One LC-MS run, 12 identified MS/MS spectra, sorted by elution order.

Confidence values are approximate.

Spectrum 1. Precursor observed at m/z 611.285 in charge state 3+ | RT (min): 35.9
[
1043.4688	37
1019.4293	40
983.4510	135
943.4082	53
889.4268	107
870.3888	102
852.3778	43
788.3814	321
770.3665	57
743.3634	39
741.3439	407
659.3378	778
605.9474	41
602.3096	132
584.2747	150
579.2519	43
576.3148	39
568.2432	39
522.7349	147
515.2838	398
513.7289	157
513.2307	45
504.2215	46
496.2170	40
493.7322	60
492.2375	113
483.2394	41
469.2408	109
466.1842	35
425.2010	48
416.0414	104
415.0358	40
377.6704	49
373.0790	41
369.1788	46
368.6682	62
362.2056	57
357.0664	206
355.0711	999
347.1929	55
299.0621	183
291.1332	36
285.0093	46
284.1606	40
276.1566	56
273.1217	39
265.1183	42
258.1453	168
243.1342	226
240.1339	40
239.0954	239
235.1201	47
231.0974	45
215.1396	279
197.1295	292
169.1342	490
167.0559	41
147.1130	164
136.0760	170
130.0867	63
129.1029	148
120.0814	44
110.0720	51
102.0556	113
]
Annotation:
147.1130 → y1
276.1566 → y2
347.1929 → y3
515.2838 → y5
258.1453 → y5++
602.3096 → y6
659.3378 → y7
788.3814 → y8
889.4268 → y9
197.1295 → b2
284.1606 → b3
469.2408 → b5
943.4082 → b10
129.1029 → y1-H2O
130.0867 → y1-NH3
770.3665 → y8-H2O
1043.4688 → y11-NH3
169.1342 → a2
231.0974 → int TE
240.1339 → int PAA
273.1217 → int SGQ
369.1788 → int PAAE
102.0556 → imm. E
Plausible peptides: {"PVSGQDTSGNTEGSPAAEK": "99%"}
Matched intensity: 44%

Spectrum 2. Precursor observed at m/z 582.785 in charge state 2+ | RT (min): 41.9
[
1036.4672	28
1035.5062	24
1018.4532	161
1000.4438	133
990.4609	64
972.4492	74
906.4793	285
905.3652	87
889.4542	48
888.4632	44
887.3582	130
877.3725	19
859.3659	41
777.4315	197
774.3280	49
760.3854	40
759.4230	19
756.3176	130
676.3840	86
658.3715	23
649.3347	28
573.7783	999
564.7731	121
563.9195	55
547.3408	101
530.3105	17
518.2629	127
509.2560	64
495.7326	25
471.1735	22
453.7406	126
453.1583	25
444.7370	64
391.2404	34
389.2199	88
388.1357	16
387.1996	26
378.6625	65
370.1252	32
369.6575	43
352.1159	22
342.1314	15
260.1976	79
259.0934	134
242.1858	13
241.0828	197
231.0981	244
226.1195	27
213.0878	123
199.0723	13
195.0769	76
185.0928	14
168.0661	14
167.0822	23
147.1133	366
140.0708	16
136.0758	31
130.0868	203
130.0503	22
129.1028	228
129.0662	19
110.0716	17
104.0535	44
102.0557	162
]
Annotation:
147.1133 → y1
260.1976 → y2
391.2404 → y3
547.3408 → y4
676.3840 → y5
777.4315 → y6
389.2199 → y6++
906.4793 → y7
453.7406 → y7++
518.2629 → y8++
259.0934 → b2
388.1357 → b3
774.3280 → b6
905.3652 → b7
1018.4532 → b8
129.1028 → y1-H2O
130.0868 → y1-NH3
242.1858 → y2-H2O
530.3105 → y4-NH3
658.3715 → y5-H2O
759.4230 → y6-H2O
888.4632 → y7-H2O
889.4542 → y7-NH3
444.7370 → y7-H2O++
509.2560 → y8-H2O++
241.0828 → b2-H2O
370.1252 → b3-H2O
471.1735 → b4-H2O
756.3176 → b6-H2O
378.6625 → b6-H2O++
887.3582 → b7-H2O
1000.4438 → b8-H2O
102.0557 → a1
231.0981 → a2
877.3725 → a7
990.4609 → a8
573.7783 → prec-H2O++
387.1996 → int TER
104.0535 → imm. M
Plausible peptides: {"EEETERMLK": "99%"}
Matched intensity: 84%

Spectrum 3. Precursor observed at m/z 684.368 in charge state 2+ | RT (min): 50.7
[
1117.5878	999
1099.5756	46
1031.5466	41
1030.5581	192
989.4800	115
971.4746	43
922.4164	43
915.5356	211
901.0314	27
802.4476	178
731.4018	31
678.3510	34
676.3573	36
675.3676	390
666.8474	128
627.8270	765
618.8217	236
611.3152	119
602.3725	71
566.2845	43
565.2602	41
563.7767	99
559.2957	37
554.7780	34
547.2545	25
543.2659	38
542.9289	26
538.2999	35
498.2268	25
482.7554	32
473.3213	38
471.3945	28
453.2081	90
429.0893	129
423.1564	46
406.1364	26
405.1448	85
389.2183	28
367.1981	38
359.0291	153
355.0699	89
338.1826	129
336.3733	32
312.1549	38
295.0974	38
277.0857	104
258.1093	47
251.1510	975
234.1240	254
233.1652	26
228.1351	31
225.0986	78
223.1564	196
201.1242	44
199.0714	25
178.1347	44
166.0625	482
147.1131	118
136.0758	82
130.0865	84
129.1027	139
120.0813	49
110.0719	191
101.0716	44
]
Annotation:
147.1131 → y1
473.3213 → y4
602.3725 → y5
731.4018 → y6
802.4476 → y7
915.5356 → y8
1030.5581 → y9
1117.5878 → y10
559.2957 → y10++
627.8270 → y11++
251.1510 → b2
338.1826 → b3
453.2081 → b4
566.2845 → b5
554.7780 → b10++
611.3152 → b11++
129.1027 → y1-H2O
130.0865 → y1-NH3
1099.5756 → y10-H2O
618.8217 → y11-H2O++
223.1564 → a2
538.2999 → a5
675.3676 → prec-H2O++
225.0986 → int HS
110.0719 → imm. H
Plausible peptides: {"IHSDLAEERGLK": "99%"}
Matched intensity: 67%

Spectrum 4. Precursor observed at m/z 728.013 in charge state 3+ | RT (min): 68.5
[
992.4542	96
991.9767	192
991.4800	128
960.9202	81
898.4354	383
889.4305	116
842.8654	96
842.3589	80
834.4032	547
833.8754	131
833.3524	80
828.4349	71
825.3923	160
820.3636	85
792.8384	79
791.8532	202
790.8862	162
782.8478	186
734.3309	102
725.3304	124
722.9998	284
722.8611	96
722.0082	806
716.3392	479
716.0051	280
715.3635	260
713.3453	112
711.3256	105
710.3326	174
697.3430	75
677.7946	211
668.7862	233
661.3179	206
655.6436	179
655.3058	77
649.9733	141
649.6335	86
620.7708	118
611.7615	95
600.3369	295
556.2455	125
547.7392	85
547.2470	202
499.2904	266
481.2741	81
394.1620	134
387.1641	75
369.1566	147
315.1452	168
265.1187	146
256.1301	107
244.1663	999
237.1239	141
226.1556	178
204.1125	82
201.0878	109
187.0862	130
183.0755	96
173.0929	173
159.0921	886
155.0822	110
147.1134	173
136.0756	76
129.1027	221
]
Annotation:
147.1134 → y1
244.1663 → y2
499.2904 → y5
600.3369 → y6
715.3635 → y7
828.4349 → y8
790.8862 → y14++
834.4032 → y15++
898.4354 → y16++
991.4800 → y17++
661.3179 → y17+++
201.0878 → b2
387.1641 → b3
556.2455 → b9++
620.7708 → b10++
677.7946 → b11++
734.3309 → b12++
791.8532 → b13++
842.3589 → b14++
129.1027 → y1-H2O
226.1556 → y2-H2O
481.2741 → y5-H2O
697.3430 → y7-H2O
713.3453 → y13-H2O++
825.3923 → y15-H2O++
889.4305 → y16-H2O++
183.0755 → b2-H2O
369.1566 → b3-H2O
547.2470 → b9-H2O++
547.7392 → b9-NH3++
611.7615 → b10-H2O++
668.7862 → b11-H2O++
725.3304 → b12-H2O++
782.8478 → b13-H2O++
960.9202 → b17-H2O++
173.0929 → a2
722.0082 → prec-H2O+++
155.0822 → int PG
256.1301 → int TPG
315.1452 → int WQ
159.0921 → imm. W
842.8654 → b14++ iso1
991.9767 → y17++ iso1
Plausible peptides: {"EAWQSHRTDENIDTPGTPK": "99%"}
Matched intensity: 75%

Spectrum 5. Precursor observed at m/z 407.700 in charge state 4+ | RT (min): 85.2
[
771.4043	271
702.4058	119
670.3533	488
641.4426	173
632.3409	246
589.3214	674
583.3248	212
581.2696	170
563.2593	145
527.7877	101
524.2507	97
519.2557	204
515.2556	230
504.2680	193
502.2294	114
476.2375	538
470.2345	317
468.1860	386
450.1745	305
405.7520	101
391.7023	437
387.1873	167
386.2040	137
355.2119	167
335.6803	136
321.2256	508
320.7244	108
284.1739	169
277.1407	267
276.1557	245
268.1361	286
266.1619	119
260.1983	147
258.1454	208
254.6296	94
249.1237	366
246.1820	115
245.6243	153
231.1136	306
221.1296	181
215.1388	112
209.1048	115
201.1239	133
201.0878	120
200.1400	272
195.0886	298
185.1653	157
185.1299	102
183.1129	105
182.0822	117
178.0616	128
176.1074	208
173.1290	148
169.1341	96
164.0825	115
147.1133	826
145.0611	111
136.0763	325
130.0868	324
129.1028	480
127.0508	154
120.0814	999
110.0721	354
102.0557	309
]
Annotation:
147.1133 → y1
284.1739 → y2
355.2119 → y3
470.2345 → y4
583.3248 → y5
670.3533 → y6
335.6803 → y6++
771.4043 → y7
386.2040 → y7++
195.0886 → b2
468.1860 → b5
581.2696 → b6
129.1028 → y1-H2O
130.0868 → y1-NH3
266.1619 → y2-H2O
515.2556 → y9-H2O++
450.1745 → b5-H2O
563.2593 → b6-H2O
387.1873 → int N(deam)GTI
102.0557 → imm. E
110.0721 → imm. H
120.0814 → imm. F
Plausible peptides: {"GHN(deam)GTIEFTSLDAHK": "99%"}
Matched intensity: 45%

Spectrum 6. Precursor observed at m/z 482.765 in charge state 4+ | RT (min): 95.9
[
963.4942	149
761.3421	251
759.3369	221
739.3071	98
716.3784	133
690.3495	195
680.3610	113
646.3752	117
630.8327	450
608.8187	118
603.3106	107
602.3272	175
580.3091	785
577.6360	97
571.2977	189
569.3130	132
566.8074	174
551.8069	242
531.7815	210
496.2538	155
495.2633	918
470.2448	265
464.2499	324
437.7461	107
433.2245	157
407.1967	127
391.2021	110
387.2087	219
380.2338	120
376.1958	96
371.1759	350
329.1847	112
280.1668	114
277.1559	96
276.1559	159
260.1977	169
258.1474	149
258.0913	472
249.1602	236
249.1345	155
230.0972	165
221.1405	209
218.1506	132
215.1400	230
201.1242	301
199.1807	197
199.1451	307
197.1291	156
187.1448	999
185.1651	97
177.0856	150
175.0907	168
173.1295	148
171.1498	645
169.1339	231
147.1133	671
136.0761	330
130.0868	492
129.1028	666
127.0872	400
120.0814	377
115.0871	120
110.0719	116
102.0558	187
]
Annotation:
147.1133 → y1
218.1506 → y2
963.4942 → y9
531.7815 → y10++
580.3091 → y11++
387.2087 → y11+++
630.8327 → y12++
680.3610 → y13++
199.1451 → b2
569.3130 → b5
129.1028 → y1-H2O
130.0868 → y1-NH3
201.1242 → y2-NH3
571.2977 → y11-H2O++
171.1498 → a2
258.1474 → int VTG
371.1759 → int PC(cam)L
470.2448 → int VPC(cam)L
102.0558 → imm. E
Plausible peptides: {"VVPC(cam)LVTPVTGRENSTAK": "90%"}
Matched intensity: 40%

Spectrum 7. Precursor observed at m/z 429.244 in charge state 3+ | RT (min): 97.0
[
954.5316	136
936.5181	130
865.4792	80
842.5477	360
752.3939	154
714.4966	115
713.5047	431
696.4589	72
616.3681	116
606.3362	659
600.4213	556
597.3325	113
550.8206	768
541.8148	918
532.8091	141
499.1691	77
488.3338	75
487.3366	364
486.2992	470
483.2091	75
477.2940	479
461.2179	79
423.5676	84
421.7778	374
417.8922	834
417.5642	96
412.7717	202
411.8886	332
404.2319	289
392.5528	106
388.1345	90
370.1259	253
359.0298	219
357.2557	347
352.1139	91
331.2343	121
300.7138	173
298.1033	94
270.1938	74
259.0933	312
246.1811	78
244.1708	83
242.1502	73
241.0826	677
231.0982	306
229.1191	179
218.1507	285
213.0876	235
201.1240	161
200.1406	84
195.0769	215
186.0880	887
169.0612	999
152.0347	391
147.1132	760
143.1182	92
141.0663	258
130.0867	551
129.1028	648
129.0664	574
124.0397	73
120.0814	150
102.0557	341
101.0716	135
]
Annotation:
147.1132 → y1
218.1507 → y2
331.2343 → y3
487.3366 → y4
244.1708 → y4++
600.4213 → y5
300.7138 → y5++
713.5047 → y6
357.2557 → y6++
842.5477 → y7
421.7778 → y7++
486.2992 → y8++
550.8206 → y9++
186.0880 → b2
129.1028 → y1-H2O
130.0867 → y1-NH3
200.1406 → y2-H2O
201.1240 → y2-NH3
412.7717 → y7-H2O++
477.2940 → y8-H2O++
541.8148 → y9-H2O++
606.3362 → y10-NH3++
169.0612 → b2-NH3
298.1033 → b3-NH3
423.5676 → prec-NH3+++
231.0982 → int EE-CO
241.0826 → int EE-H2O
259.0933 → int EE
270.1938 → int LR
370.1259 → int EEE-H2O
388.1345 → int EEE
101.0716 → imm. Q
102.0557 → imm. E
Plausible peptides: {"GQEEELLRIAK": "99%"}
Matched intensity: 70%

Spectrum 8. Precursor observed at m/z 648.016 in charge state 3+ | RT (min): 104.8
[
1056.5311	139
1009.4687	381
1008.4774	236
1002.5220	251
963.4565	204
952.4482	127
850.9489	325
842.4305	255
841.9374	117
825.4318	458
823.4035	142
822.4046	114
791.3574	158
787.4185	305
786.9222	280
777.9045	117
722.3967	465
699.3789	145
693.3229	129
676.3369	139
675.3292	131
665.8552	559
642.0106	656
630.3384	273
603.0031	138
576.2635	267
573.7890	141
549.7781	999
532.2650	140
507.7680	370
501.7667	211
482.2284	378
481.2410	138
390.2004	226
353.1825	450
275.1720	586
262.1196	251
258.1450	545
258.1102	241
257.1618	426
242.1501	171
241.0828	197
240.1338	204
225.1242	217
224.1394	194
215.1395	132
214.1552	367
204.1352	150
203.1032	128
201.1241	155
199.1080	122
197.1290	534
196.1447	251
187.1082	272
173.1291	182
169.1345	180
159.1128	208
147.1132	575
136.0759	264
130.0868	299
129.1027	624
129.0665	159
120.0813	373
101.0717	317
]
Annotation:
147.1132 → y1
275.1720 → y2
390.2004 → y3
573.7890 → y9++
630.3384 → y10++
665.8552 → y11++
722.3967 → y12++
786.9222 → y13++
850.9489 → y14++
242.1501 → b2
129.1027 → y1-H2O
130.0868 → y1-NH3
257.1618 → y2-H2O
258.1450 → y2-NH3
777.9045 → y13-H2O++
841.9374 → y14-H2O++
842.4305 → y14-NH3++
224.1394 → b2-H2O
225.1242 → b2-NH3
353.1825 → b3-NH3
481.2410 → b4-H2O
482.2284 → b4-NH3
825.4318 → b14-H2O++
101.0717 → a1
214.1552 → a2
642.0106 → prec-H2O+++
197.1290 → int TI-H2O
215.1395 → int TI
258.1102 → int QE
787.4185 → y13++ iso1
Plausible peptides: {"QLQELALEERQTIDQK": "99%"}
Matched intensity: 58%

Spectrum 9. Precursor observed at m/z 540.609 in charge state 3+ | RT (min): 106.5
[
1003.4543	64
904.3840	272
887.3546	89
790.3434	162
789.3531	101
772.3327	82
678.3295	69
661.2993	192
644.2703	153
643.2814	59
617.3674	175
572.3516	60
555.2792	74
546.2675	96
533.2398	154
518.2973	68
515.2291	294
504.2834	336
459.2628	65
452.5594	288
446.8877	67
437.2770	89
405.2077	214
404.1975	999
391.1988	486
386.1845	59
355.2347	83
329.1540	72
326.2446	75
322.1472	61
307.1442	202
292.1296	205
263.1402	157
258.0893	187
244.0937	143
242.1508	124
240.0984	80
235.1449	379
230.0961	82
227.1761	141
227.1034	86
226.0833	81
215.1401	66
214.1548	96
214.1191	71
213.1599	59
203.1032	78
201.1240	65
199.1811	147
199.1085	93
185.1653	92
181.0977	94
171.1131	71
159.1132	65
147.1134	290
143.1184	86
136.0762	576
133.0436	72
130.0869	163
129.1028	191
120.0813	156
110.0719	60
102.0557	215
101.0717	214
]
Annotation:
147.1134 → y1
307.1442 → y2
404.1975 → y3
533.2398 → y4
661.2993 → y5
790.3434 → y6
904.3840 → y7
1003.4543 → y8
263.1402 → b2
391.1988 → b3
504.2834 → b4
617.3674 → b5
129.1028 → y1-H2O
130.0869 → y1-NH3
386.1845 → y3-H2O
515.2291 → y4-H2O
644.2703 → y5-NH3
322.1472 → y5-H2O++
772.3327 → y6-H2O
887.3546 → y7-NH3
235.1449 → a2
185.1653 → int LV-CO
199.1085 → int EP-CO
199.1811 → int LL-CO
213.1599 → int LV
214.1191 → int VN
214.1548 → int QL-CO
226.0833 → int NE-H2O
227.1034 → int EP
227.1761 → int LL
230.0961 → int PC(cam)-CO
242.1508 → int QL
244.0937 → int NE
258.0893 → int PC(cam)
292.1296 → int YQ
326.2446 → int LLV
355.2347 → int QLL
518.2973 → int YQLL
101.0717 → imm. Q
102.0557 → imm. E
133.0436 → imm. C(cam)
136.0762 → imm. Y
Plausible peptides: {"VYQLLVNEQEPC(cam)K": "99%"}
Matched intensity: 79%

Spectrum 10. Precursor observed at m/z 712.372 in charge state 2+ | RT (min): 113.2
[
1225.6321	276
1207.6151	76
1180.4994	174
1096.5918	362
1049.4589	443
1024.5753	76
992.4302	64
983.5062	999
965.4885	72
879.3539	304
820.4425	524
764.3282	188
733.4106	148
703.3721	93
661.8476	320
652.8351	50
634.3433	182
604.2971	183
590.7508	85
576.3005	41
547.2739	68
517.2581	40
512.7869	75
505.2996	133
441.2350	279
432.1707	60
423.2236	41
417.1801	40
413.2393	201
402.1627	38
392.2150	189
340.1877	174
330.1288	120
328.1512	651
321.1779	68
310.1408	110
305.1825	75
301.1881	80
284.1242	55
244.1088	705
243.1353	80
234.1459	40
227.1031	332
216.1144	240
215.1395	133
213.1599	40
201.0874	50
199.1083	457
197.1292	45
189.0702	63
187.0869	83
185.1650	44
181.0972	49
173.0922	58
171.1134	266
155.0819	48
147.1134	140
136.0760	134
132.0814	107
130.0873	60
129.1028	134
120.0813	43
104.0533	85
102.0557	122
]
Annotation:
147.1134 → y1
305.1825 → y3
392.2150 → y4
505.2996 → y5
634.3433 → y6
733.4106 → y7
820.4425 → y8
983.5062 → y9
1096.5918 → y10
1225.6321 → y11
661.8476 → y12++
199.1083 → b2
328.1512 → b3
441.2350 → b4
604.2971 → b5
129.1028 → y1-H2O
130.0873 → y1-NH3
965.4885 → y9-H2O
1207.6151 → y11-H2O
181.0972 → b2-H2O
310.1408 → b3-H2O
423.2236 → b4-H2O
171.1134 → a2
413.2393 → a4
576.3005 → a5
703.3721 → prec-H2O++
215.1395 → int EI-CO
227.1031 → int PE
243.1353 → int EI
340.1877 → int PEI
102.0557 → imm. E
136.0760 → imm. Y
Plausible peptides: {"TPEIYSVELSGTK": "99%"}
Matched intensity: 66%

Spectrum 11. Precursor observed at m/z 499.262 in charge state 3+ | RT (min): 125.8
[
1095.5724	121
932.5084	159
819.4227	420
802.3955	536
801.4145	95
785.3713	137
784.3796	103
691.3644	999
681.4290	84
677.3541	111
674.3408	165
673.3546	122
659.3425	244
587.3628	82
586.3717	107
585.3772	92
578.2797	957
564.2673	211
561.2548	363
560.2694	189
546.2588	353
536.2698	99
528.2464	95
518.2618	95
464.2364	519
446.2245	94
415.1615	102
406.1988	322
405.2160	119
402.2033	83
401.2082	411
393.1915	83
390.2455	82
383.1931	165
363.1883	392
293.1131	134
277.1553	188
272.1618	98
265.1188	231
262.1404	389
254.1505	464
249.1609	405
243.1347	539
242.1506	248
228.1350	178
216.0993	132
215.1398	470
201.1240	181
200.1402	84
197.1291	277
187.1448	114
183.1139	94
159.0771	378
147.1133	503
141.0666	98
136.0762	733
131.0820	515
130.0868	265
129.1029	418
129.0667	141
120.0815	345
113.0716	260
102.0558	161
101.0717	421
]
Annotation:
147.1133 → y1
262.1404 → y2
363.1883 → y3
464.2364 → y4
578.2797 → y5
691.3644 → y6
819.4227 → y7
932.5084 → y8
1095.5724 → y9
159.0771 → b2
272.1618 → b3
401.2082 → b4
564.2673 → b5
677.3541 → b6
129.1029 → y1-H2O
130.0868 → y1-NH3
446.2245 → y4-H2O
560.2694 → y5-H2O
561.2548 → y5-NH3
673.3546 → y6-H2O
674.3408 → y6-NH3
801.4145 → y7-H2O
802.3955 → y7-NH3
141.0666 → b2-H2O
254.1505 → b3-H2O
383.1931 → b4-H2O
546.2588 → b5-H2O
659.3425 → b6-H2O
131.0820 → a2
536.2698 → a5
187.1448 → int TL-CO
197.1291 → int TL-H2O
200.1402 → int LN-CO
215.1398 → int TL
216.0993 → int NT
228.1350 → int LN
242.1506 → int LQ
243.1347 → int LE
249.1609 → int YL-CO
265.1188 → int EY-CO
277.1553 → int YL
293.1131 → int EY
405.2160 → int YLQ
406.1988 → int LEY
101.0717 → imm. Q
102.0558 → imm. E
136.0762 → imm. Y
Plausible peptides: {"GTLEYLQLNTTDK": "99%"}
Matched intensity: 87%

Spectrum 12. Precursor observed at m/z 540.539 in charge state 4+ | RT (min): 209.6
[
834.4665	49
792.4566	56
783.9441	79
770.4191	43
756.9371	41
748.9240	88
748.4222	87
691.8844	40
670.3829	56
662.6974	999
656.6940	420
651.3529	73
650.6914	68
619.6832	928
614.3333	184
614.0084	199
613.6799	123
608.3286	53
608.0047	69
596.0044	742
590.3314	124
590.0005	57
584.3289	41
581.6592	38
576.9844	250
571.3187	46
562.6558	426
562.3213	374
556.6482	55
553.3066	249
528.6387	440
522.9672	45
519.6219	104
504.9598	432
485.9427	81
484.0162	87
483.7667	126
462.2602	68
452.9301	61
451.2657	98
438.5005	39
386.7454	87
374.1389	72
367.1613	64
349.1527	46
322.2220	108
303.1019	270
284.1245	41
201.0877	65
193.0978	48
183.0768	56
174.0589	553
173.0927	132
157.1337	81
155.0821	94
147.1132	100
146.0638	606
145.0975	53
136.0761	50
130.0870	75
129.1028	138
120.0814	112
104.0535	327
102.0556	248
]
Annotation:
147.1132 → y1
322.2220 → y5++
386.7454 → y6++
451.2657 → y7++
452.9301 → y11+++
756.9371 → y13++
504.9598 → y13+++
792.4566 → y14++
528.6387 → y14+++
562.3213 → y15+++
596.0044 → y16+++
619.6832 → y17+++
662.6974 → y18+++
174.0589 → b1
303.1019 → b2
374.1389 → b3
129.1028 → y1-H2O
130.0870 → y1-NH3
670.3829 → y11-NH3++
748.4222 → y13-NH3++
783.9441 → y14-NH3++
834.4665 → y15-NH3++
146.0638 → a1
145.0975 → int AT-CO
155.0821 → int AT-H2O
173.0927 → int AT
183.0768 → int EA-H2O
201.0877 → int EA
102.0556 → imm. E
104.0535 → imm. M
562.6558 → y15+++ iso1
748.9240 → y13-NH3++ iso1
Plausible peptides: {"(ac)-MEATTAGVGRLEEEALRRK": "99%"}
Matched intensity: 72%

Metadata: Species: Homo sapiens. Sample conditions: material: colorectal tissue, microdissected cells (FFPE); clinical group: adenoma. The proteins underwent trypsin digestion. The method of fragmentation was HCD.